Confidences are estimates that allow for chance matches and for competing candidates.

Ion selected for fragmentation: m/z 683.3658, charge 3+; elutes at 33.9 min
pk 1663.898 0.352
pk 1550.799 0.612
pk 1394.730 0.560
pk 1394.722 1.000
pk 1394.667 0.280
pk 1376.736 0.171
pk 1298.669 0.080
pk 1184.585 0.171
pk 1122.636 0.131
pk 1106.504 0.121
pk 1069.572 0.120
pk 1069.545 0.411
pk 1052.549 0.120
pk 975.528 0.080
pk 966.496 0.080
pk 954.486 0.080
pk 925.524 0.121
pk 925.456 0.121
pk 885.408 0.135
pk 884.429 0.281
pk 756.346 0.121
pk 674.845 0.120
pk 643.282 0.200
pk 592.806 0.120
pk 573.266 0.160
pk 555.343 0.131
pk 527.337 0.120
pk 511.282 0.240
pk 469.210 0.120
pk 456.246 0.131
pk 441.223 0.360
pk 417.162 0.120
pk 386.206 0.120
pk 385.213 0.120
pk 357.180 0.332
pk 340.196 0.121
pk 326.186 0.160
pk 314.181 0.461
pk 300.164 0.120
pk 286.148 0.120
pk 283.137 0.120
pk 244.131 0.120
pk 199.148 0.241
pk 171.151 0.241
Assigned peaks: 441.223 y3 +HER | 643.282 y5 +SD | 756.346 y6 +L | 884.429 y8 +GA | 1069.545 y10 +GK | 1184.585 y11 +D | 592.806 y11^2 | 1394.722 y13 +PI | 1550.799 y15 +GV | 1663.898 y16 +L | 925.456 y18^2 +DA | 199.148 b2 +VV | 314.181 b3 +D | 385.213 b4 +A | 286.148 y2-H2O | 1052.549 y10-NH3 | 1376.736 y13-H2O | 966.496 y19-NH3^2 | 171.151 a2 | 300.164 int DAL | 357.180 int DALG
Shortlist: {"VVDALGVPIDGKGALSDHER": "confident, 99%"}
PTMs: none
Elemental formula: C88H146N26O30
Theoretical neutral mass: 2047.0698 Da
Error: +2.8 ppm
Matched intensity: 62%
Measured neutral mass: 2047.076 Da

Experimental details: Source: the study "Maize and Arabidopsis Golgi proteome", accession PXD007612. Organisms in this study: Arabidopsis thaliana and Zea mays. Proteins were cut into peptides with trypsin. Mass spectrometer: TripleTOF 5600.